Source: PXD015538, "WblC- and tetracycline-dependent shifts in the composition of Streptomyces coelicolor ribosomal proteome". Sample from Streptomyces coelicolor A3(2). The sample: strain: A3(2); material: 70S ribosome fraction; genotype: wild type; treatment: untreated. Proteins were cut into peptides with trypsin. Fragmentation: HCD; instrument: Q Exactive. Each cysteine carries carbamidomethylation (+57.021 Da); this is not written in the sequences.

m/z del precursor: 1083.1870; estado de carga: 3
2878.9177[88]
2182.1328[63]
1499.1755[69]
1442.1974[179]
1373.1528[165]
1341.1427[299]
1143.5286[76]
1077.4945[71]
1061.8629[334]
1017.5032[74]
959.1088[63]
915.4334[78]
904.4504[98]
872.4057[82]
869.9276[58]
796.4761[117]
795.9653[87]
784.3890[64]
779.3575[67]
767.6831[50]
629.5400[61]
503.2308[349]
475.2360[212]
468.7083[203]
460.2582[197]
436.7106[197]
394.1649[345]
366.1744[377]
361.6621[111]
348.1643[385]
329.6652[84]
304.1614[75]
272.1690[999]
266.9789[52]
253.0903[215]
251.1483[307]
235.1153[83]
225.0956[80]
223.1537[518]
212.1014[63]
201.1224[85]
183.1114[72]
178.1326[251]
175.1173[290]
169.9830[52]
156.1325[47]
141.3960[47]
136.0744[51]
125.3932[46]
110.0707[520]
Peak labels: 110.0707 is H immonium, 175.1173 is y1, 183.1114 is internal-VT-H2O, 201.1224 is internal-VT, 223.1537 is a2, 225.0956 is internal-DH-CO, 235.1153 is internal-HP, 251.1483 is b2, 253.0903 is internal-DH, 304.1614 is y2, 329.6652 is y5-CH4SO(2+), 348.1643 is b3-H2O, 361.6621 is y5(2+), 366.1744 is b3, 436.7106 is y7-CH4SO(2+), 460.2582 is y3, 468.7083 is y7(2+), 475.2360 is a4, 503.2308 is b4, 915.4334 is b8, 1077.4945 is precursor-NH3(3+), 1143.5286 is b10, 1373.1528 is y24(2+)
Top candidate: HIDHPSEVVEVGQEVTVEVLDVDM(ox)DRER (0.90)
Modifications: oxidation on M24
Formula: C136H219N39O51S
Precursor mass error: -2.2 ppm
Intensity explained: 56%
Bond coverage: 10 of 27
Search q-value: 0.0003
Source protein: Small ribosomal subunit protein bS1 (rpsA, Q9S2K5)
Precursor neutral mass: 3246.539 Da
Order not fixed by the main ion series: H1-I2, P5-V8, V9-E10, V11-D21, V22-D23, M24-D25